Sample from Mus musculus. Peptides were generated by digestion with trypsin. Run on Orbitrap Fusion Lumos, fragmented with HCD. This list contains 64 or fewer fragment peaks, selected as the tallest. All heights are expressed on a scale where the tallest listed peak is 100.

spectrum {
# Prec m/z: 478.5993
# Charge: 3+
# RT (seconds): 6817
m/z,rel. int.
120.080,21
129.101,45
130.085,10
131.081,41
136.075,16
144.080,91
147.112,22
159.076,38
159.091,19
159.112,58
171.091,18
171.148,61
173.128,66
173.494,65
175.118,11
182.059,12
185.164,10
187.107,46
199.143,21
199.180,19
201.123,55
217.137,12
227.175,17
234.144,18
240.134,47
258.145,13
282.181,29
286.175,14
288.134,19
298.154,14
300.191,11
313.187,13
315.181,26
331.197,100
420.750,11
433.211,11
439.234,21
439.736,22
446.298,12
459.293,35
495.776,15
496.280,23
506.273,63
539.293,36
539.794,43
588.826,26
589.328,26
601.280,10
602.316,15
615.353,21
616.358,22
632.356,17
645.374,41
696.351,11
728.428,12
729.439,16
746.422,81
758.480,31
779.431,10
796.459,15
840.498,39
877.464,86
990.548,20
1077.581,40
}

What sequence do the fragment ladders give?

At charge 3+, a precursor m/z of 478.5993 gives a neutral mass of 1432.776 Da.

The y ladder begins at 19.018 (water plus a proton) and is read from the C-terminus:
y1 147.112: +128.094 = K
y2 234.144: +87.032 = S
y3 331.197: +97.053 = P
y4 459.293: +128.096 = K
y5 645.374: +186.081 = W
y6 746.422: +101.048 = T
y7 877.464: +131.042 = M
y8 990.548: +113.084 = L/I
y9 1077.581: +87.033 = S
Gap between the last y ion and the whole peptide (MH+): 356.20 = an unread stretch

Starting from a proton (1.007), the b series reads from the N-terminus:
b2 159.076: +158.069 = possibly A + S, or G + T
b3 258.145: +99.069 = V

From b 258.145, y 1077.581 and the neutral mass: 99.06 = V

That gives <158.069>VVSLMTWKPSK; these steps do not settle the rest. L = Leu or Ile.

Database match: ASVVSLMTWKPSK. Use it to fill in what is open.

158.069 = AS (calculated 158.069)
The peptide's calculated mass is 1432.775 Da.

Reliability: 0.99
Annotated peaks:
| m/z | ion |
|---|---|
| 147.112 | y1 |
| 234.144 | y2 |
| 331.197 | y3 |
| 459.293 | y4 |
| 645.374 | y5 |
| 746.422 | y6 |
| 877.464 | y7 |
| 439.234 | y7²⁺ |
| 990.548 | y8 |
| 495.776 | y8²⁺ |
| 1077.581 | y9 |
| 539.293 | y9²⁺ |
| 588.826 | y10²⁺ |
| 159.076 | b2 |
| 258.145 | b3 |
| 129.101 | y1-H2O |
| 130.085 | y1-NH3 |
| 313.187 | y3-H2O |
| 240.134 | b3-H2O |
| 131.081 | a2 |
| 282.181 | internal VSL-H2O |
| 286.175 | internal SVV |
| 300.191 | internal VSL |
| 433.211 | internal SLMT |
| 159.091 | Imm-W |
| 439.736 | y7²⁺+i |
| 539.794 | y9²⁺+i |
| 589.328 | y10²⁺+i |